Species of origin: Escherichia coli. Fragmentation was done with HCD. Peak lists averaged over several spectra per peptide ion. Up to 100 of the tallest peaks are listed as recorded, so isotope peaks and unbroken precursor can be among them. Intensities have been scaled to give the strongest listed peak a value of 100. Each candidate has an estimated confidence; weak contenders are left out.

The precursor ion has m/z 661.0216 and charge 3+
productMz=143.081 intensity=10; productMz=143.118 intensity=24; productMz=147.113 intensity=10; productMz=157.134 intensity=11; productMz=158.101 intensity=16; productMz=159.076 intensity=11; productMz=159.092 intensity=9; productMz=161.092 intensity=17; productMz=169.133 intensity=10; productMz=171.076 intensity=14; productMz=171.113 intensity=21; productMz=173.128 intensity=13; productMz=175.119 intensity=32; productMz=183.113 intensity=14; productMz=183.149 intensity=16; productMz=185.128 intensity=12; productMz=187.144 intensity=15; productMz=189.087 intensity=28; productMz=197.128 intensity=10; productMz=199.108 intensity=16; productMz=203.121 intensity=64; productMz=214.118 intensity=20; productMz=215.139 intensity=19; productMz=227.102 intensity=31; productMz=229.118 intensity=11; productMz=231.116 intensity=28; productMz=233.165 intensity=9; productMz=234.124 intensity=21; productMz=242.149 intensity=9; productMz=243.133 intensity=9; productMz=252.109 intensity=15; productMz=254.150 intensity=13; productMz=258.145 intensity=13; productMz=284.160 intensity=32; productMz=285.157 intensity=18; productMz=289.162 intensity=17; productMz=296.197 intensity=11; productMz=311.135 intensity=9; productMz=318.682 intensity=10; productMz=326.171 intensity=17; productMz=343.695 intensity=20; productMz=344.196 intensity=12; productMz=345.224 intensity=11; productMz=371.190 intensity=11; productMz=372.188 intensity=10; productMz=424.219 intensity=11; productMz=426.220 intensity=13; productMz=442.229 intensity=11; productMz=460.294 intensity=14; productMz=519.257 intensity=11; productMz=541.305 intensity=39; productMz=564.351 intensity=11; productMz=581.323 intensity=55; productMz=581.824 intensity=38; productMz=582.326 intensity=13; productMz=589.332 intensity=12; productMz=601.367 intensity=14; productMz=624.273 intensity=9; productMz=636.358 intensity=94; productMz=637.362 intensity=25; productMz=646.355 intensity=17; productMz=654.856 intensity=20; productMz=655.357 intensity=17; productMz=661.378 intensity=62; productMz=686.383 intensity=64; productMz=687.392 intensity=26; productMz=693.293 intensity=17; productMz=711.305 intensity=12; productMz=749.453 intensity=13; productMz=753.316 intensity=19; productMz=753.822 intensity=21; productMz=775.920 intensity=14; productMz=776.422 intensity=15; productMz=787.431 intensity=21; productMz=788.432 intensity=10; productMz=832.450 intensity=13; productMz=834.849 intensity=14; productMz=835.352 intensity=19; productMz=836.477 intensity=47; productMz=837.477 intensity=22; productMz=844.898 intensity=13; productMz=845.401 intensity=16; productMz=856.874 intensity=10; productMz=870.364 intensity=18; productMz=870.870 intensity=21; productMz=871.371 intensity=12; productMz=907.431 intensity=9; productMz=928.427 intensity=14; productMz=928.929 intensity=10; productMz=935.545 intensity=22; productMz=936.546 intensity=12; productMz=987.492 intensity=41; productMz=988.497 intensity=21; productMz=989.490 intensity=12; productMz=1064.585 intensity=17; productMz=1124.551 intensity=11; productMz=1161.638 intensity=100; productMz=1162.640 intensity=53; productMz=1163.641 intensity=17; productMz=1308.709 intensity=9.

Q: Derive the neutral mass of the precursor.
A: 1980.043 Da, found by subtracting 1.00728 from the m/z and multiplying the difference by 3.

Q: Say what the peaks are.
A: 161.092 (a2), 171.076 (b2-H2O), 175.119 (y1), 189.087 (b2), 252.109 (HGG internal), 258.145 (SAV internal), 284.160 (b3-H2O), 285.157 (AVN internal), 289.162 (y3), 318.682 (y6(2+)), 326.171 (PEV internal), 371.190 (b4-H2O), 372.188 (SAVN internal), 426.220 (y4), 442.229 (b5-H2O), 581.323 (y11(2+)), 581.824 (y11(2+) M+1), 582.326 (y11(2+) M+2), 636.358 (y6), 637.362 (y6 M+1), 654.856 (y12(2+)), 655.357 (y12(2+) M+1), 836.477 (y8), 837.477 (y8 M+1), 935.545 (y9), 936.546 (y9 M+1), 1064.585 (y10), 1161.638 (y11), 1162.640 (y11 M+1), 1163.641 (y11 M+2), 1308.709 (y12)

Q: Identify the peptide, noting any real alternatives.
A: STLSAVNFPEVSLPLHGGR
Probability: 0.99

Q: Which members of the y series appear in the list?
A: y1, y3, y4, y6, y8, y9, y10, y11 and y12.

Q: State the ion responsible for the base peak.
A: The ion y11 accounts for m/z 1161.638: the last 11 residues (PEVSLPLHGGR), charge 1+.

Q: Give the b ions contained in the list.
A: b2.